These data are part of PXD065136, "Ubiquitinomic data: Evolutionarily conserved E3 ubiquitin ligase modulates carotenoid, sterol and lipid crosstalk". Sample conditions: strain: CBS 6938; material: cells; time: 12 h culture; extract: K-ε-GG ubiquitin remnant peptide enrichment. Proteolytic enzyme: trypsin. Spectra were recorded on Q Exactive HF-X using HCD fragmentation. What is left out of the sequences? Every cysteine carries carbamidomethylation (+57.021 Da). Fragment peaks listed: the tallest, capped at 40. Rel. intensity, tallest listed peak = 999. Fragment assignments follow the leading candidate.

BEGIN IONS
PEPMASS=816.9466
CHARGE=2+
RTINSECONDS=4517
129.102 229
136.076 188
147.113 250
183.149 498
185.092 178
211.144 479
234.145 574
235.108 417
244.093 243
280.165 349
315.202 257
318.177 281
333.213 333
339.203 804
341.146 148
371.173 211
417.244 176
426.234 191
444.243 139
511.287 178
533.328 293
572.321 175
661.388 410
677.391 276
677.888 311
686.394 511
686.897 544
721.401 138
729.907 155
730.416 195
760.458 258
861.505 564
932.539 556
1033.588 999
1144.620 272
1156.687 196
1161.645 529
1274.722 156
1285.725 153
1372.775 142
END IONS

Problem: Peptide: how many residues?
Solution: The peptide is 16 residues long.

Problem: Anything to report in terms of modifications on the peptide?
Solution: No, none.

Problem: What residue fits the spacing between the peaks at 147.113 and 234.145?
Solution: The gap comes to 87.032. The residue that fits is serine (S), residue mass 87.032.

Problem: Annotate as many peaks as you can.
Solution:
mz,ion
147.113,y1
234.145,y2
333.213,y3
533.328,y5
661.388,y6
760.458,y7
861.505,y8
932.539,y9
1033.588,y10
1161.645,y11
1274.722,y12
686.394,y13²⁺
729.907,y14²⁺
129.102,y1-H2O
315.202,y3-H2O
1144.620,y11-NH3
572.321,y11-H2O²⁺
677.391,y13-H2O²⁺
677.888,y13-NH3²⁺
721.401,y14-NH3²⁺
244.093,b3-H2O
341.146,b4-H2O
183.149,internal-PL-CO
185.092,internal-SP
211.144,internal-PL
339.203,internal-PLQ
426.234,internal-SPLQ
511.287,internal-PLQTA
686.897,y13²⁺ 13C

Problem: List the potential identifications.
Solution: SSSPLQTATVQSLVSK
Estimated confidence: 99%

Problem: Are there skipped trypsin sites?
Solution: No missed cleavages.

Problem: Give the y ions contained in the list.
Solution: y1, y2, y3, y5, y6, y7, y8, y9, y10, y11, y12, y13 and y14.